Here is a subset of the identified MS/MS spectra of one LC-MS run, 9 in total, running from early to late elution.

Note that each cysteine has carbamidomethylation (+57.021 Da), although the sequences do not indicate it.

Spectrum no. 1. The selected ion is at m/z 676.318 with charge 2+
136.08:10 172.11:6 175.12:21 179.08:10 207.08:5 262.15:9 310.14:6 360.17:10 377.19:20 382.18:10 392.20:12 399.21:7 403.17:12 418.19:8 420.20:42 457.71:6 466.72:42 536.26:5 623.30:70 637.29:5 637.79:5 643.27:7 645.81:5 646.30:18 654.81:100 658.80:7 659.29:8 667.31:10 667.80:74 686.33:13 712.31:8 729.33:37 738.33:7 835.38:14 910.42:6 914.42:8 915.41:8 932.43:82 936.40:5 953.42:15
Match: [Carbamyl]-YGRPPDSHHSR, very high
Modifications: carbamylation on the N-terminus | Molecular formula: C56H82N22O18 | Matched intensity: 72% | Precursor neutral mass: 1350.621 Da | Order taken from the database: G2-R3
Explained peaks: 932.43 = y8, 667.80 = precursor-NH3(2+), 623.30 = y5, 466.72 = y8(2+), 420.20 = b3, 729.33 = b6, 175.12 = y1, 953.42 = b8, 835.38 = y7, 392.20 = a3, 403.17 = b3-NH3, 667.31 = precursor-H2O(2+), 136.08 = imm. Y, 179.08 = a1, 382.18 = y3-NH3, 262.15 = y2, 418.19 = y7(2+), 712.31 = b6-NH3, 915.41 = y8-NH3, 914.42 = y8-H2O, 399.21 = y3, 738.33 = y6, 457.71 = y8-H2O(2+), 310.14 = PPD internal, 207.08 = b1, 936.40 = b8-NH3, 536.26 = y4

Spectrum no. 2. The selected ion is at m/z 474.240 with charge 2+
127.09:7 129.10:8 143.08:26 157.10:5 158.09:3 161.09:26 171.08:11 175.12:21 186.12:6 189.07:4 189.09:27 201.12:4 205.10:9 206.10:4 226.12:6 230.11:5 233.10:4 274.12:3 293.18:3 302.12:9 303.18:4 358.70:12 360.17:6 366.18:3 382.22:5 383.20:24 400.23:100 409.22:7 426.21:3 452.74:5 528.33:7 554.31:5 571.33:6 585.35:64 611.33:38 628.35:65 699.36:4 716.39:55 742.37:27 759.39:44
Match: [Carbamyl]-STMGKPQR, very high
Modifications: carbamylation on the N-terminus | Molecular formula: C37H66N14O13S | Matched intensity: 50% | Precursor neutral mass: 946.465 Da | Order taken from the database: none
Explained peaks: 400.23 = y3, 585.35 = y5, 716.39 = y6, 383.20 = y3-NH3, 175.12 = y1, 358.70 = y6(2+), 205.10 = TM-CO internal, 528.33 = y4, 409.22 = y7(2+), 186.12 = GK internal, 226.12 = PQ internal, 382.22 = y3-H2O, 189.07 = MG internal, 699.36 = y6-NH3, 233.10 = TM internal, 303.18 = y2, 293.18 = y5(2+), 158.09 = y1-NH3

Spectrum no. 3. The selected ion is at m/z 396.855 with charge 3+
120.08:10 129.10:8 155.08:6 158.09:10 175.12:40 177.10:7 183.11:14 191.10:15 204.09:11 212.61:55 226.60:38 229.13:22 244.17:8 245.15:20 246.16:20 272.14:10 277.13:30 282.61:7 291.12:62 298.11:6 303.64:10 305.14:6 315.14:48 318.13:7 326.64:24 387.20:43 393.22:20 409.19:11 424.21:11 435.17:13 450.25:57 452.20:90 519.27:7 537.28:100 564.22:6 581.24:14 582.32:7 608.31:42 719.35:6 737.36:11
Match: [Carbamyl]-DRHEASGFAR, very high
Modifications: carbamylation on the N-terminus | Molecular formula: C48H73N19O17 | Matched intensity: 72% | Precursor neutral mass: 1187.543 Da | Order taken from the database: D1-R2
Explained peaks: 537.28 = y5, 452.20 = b3, 291.12 = b4(2+), 450.25 = y4, 315.14 = b2, 608.31 = y6, 175.12 = y1, 226.60 = b3(2+), 326.64 = b5(2+), 229.13 = y2-NH3, 246.16 = y2, 393.22 = y3, 581.24 = b4, 435.17 = b3-NH3, 424.21 = a3, 737.36 = y7, 120.08 = imm. F, 158.09 = y1-NH3, 282.61 = b4-NH3(2+), 318.13 = b5-NH3(2+), 519.27 = y5-H2O, 719.35 = y7-H2O, 298.11 = b2-NH3, 564.22 = b4-NH3

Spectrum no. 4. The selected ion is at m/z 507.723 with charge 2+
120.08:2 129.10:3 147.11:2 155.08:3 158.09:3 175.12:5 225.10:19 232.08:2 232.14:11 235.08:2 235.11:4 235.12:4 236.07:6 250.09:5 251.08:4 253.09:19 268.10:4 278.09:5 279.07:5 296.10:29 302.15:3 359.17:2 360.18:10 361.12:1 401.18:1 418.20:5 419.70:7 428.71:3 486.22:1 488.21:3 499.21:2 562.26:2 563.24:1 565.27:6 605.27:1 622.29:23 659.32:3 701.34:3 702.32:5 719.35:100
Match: [Carbamyl]-DHPGFGEGR, very high
Modifications: carbamylation on the N-terminus | Molecular formula: C42H59N15O15 | Matched intensity: 75% | Precursor neutral mass: 1013.431 Da | Order taken from the database: G6-E7
Explained peaks: 719.35 = y7, 296.10 = b2, 622.29 = y6, 232.14 = y2, 360.18 = y7(2+), 419.70 = y8-H2O(2+), 565.27 = y5, 278.09 = b2-H2O, 418.20 = y4, 175.12 = y1, 702.32 = y7-NH3, 268.10 = a2, 235.12 = HP internal, 488.21 = PGFGE internal, 428.71 = y8(2+), 155.08 = PG internal, 701.34 = y7-H2O, 302.15 = PGF internal, 158.09 = y1-NH3, 499.21 = precursor-NH3(2+), 359.17 = PGFG internal, 120.08 = imm. F, 401.18 = y4-NH3, 605.27 = y6-NH3

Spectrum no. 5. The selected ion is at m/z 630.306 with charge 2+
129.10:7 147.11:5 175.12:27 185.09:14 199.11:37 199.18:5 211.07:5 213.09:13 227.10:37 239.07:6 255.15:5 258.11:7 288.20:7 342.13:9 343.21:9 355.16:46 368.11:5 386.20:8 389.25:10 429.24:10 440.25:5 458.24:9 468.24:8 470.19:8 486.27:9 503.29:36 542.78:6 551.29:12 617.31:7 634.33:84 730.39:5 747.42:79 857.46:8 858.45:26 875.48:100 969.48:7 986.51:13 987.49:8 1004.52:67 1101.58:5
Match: [Carbamyl]-DPEQLMNTLR, very high
Modifications: carbamylation on the N-terminus | Molecular formula: C51H86N16O19S | Matched intensity: 85% | Precursor neutral mass: 1258.597 Da | Order taken from the database: none
Explained peaks: 875.48 = y7, 634.33 = y5, 747.42 = y6, 1004.52 = y8, 355.16 = PEQ internal, 227.10 = PE internal, 199.11 = PE-CO internal, 503.29 = y4, 175.12 = y1, 858.45 = y7-NH3, 986.51 = y8-H2O, 551.29 = y9(2+), 389.25 = y3, 429.24 = y7-H2O(2+), 486.27 = y4-NH3, 468.24 = PEQL internal, 857.46 = y7-H2O, 987.49 = y8-NH3, 258.11 = EQ internal, 288.20 = y2, 617.31 = y5-NH3, 542.78 = y9-NH3(2+), 1101.58 = y9, 730.39 = y6-NH3

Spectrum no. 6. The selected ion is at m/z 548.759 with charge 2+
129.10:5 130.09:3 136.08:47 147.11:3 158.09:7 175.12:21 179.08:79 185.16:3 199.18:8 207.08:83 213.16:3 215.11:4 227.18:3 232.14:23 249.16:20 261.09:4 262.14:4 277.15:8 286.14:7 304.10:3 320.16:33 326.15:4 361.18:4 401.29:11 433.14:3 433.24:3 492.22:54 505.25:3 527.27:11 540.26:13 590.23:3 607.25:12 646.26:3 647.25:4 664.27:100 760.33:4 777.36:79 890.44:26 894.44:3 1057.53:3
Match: [Carbamyl]-YLLGDMEGR, very high
Modifications: carbamylation on the N-terminus | Molecular formula: C46H73N13O16S | Matched intensity: 87% | Precursor neutral mass: 1095.503 Da | Order taken from the database: none
Explained peaks: 664.27 = y6, 207.08 = b1, 179.08 = a1, 777.36 = y7, 492.22 = y4, 136.08 = imm. Y, 320.16 = b2, 890.44 = y8, 232.14 = y2, 175.12 = y1, 607.25 = y5, 199.18 = LL-CO internal, 286.14 = LGD internal, 158.09 = y1-NH3, 361.18 = y3, 261.09 = ME internal, 215.11 = y2-NH3, 647.25 = y6-NH3, 760.33 = y7-NH3, 590.23 = y5-NH3, 304.10 = GDM internal, 433.14 = GDME internal, 227.18 = LL internal, 646.26 = y6-H2O, 433.24 = b3

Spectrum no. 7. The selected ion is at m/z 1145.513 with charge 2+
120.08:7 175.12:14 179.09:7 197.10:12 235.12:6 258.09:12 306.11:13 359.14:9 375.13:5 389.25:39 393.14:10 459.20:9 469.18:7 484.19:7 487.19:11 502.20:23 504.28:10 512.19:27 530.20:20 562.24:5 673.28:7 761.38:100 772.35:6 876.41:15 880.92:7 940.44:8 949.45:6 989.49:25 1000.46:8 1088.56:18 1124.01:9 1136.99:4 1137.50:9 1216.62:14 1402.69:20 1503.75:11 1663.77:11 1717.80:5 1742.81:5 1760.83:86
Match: [Carbamyl]-DFSHPCTWQVLDGAEDTLR, very high
Modifications: carbamylation on the N-terminus | Molecular formula: C98H144N28O34S | Matched intensity: 87% | Precursor neutral mass: 2289.011 Da | Order taken from the database: D1-F2, G13-E15, T17-L18
Explained peaks: 761.38 = y7, 1760.83 = y15, 389.25 = y3, 512.19 = b4-H2O, 989.49 = y9, 502.20 = a4, 1402.69 = y12, 530.20 = b4, 1088.56 = y10, 876.41 = y8, 1216.62 = y11, 175.12 = y1, 306.11 = b2, 258.09 = PC internal, 1663.77 = y14, 1503.75 = y13, 504.28 = y4, 393.14 = b3, 359.14 = PCT internal, 1137.50 = precursor-NH3(2+) 13C, 940.44 = y16-H2O(2+), 673.28 = PCTWQ internal, 880.92 = y15(2+), 120.08 = imm. F, 772.35 = PCTWQV internal, 949.45 = y16(2+), 235.12 = HP internal, 1742.81 = y15-H2O, 375.13 = b3-H2O, 1136.99 = precursor-NH3(2+)

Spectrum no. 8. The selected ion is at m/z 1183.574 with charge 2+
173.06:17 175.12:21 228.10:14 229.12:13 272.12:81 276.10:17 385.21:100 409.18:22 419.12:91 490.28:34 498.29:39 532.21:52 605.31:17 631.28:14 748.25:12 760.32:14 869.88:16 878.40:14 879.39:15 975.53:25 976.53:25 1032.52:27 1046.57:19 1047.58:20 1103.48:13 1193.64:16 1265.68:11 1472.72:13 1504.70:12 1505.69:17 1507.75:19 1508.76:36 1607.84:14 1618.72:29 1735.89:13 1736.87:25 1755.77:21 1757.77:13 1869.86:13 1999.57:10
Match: [Carbamyl]-EVLLLHNNDQDNALEDLMAR, very high
Modifications: carbamylation on the N-terminus | Molecular formula: C98H160N30O36S | Matched intensity: 46% | Precursor neutral mass: 2365.133 Da | Order taken from the database: D9-D11, N12-E15, L17-A19
Explained peaks: 385.21 = b3, 272.12 = b2, 498.29 = b4, 490.28 = y4, 1618.72 = y14, 1032.52 = y9, 976.53 = b8, 1755.77 = y15, 175.12 = y1, 605.31 = y5, 173.06 = b1, 869.88 = y15-NH3(2+), 878.40 = y15(2+), 229.12 = DL internal

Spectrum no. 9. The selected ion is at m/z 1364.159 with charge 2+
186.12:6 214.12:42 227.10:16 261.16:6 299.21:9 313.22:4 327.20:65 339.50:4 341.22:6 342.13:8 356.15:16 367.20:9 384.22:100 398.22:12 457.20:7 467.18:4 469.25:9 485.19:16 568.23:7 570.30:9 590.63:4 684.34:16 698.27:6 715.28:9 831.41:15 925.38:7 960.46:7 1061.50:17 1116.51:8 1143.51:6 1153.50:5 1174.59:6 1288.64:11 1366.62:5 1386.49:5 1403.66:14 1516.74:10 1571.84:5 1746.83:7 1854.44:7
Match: [Carbamyl]-GLLGLPEEETELDNLTEFNTAHNK, very high
Modifications: carbamylation on the N-terminus | Molecular formula: C117H183N31O44 | Matched intensity: 80% | Precursor neutral mass: 2726.303 Da | Order taken from the database: G1-L2, L5-E9, T10-E11, N23-K24
Explained peaks: 384.22 = b4, 327.20 = b3, 214.12 = b2, 1061.50 = y9, 227.10 = PE internal, 485.19 = PEEE internal, 684.34 = y6, 356.15 = PEE internal, 831.41 = y7, 1403.66 = y12, 398.22 = y3, 1288.64 = y11, 1516.74 = y13, 299.21 = a3, 469.25 = y4, 715.28 = PEEETE internal, 570.30 = y5, 960.46 = y8, 1746.83 = y15, 261.16 = y2, 186.12 = a2, 1174.59 = y10

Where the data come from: The sample is from Homo sapiens. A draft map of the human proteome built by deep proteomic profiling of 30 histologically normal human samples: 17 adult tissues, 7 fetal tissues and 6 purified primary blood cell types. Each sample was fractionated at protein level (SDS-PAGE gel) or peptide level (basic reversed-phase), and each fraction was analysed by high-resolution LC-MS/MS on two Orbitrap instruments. Experimental condition: clinical group: histologically normal; time: adult; material: CD4+ T cells; extract: basic reversed-phase peptide fractionation; method: basic reversed-phase fractionation, LTQ Orbitrap Elite; fraction: 06. Cleaved with trypsin. Peptide fragmentation: HCD.